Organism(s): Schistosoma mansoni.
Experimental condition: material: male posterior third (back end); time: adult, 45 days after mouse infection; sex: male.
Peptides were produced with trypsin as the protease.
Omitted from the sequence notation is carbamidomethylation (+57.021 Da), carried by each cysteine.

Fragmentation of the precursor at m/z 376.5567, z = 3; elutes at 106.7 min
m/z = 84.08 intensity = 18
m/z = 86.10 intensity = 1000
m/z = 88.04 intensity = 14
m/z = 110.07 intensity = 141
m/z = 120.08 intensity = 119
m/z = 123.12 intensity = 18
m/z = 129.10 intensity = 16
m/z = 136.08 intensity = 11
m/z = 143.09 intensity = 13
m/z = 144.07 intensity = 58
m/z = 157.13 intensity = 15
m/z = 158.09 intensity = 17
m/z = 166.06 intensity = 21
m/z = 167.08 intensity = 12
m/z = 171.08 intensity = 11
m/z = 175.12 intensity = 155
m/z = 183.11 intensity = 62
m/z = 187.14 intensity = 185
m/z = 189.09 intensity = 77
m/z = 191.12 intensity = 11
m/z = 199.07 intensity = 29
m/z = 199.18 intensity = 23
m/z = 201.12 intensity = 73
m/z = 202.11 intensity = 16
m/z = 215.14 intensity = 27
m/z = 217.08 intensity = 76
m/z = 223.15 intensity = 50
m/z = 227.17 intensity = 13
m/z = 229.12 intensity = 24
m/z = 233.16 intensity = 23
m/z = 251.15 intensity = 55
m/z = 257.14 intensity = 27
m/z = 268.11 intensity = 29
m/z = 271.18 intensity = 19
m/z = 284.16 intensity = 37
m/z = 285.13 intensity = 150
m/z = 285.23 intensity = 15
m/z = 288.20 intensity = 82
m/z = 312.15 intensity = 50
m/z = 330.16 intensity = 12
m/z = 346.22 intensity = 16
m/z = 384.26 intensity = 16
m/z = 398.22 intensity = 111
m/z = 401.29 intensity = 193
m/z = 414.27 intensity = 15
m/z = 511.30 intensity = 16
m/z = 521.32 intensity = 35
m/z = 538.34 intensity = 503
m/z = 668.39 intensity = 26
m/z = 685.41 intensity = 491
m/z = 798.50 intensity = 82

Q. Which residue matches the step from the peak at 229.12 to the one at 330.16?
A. Between the peaks lies a gap of 101.04, matching threonine (T), for which the residue mass is 101.05.

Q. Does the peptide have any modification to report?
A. No, there is none to report.

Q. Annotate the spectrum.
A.
175.12	y1 +R
288.20	y2 +I
401.29	y3 +I
538.34	y4 +H
685.41	y5 +F
798.50	y6 +I
229.12	b2 +LD
330.16	b3 +T
158.09	y1-NH3
271.18	y2-NH3
384.26	y3-NH3
521.32	y4-NH3
668.39	y5-NH3
312.15	b3-H2O
201.12	a2
187.14	int TI-CO
189.09	int DT-CO
199.07	int DT-H2O
199.18	int II-CO
215.14	int TI
217.08	int DT
223.15	int HI-CO
227.17	int II
251.15	int HI
257.14	int FH-CO
285.13	int FH
398.22	int IFH
511.30	int IFHI
86.10	Imm-L/I
88.04	Imm-D
110.07	Imm-H
120.08	Imm-F

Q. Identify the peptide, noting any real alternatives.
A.
1. LDTIFHIIR (near certain)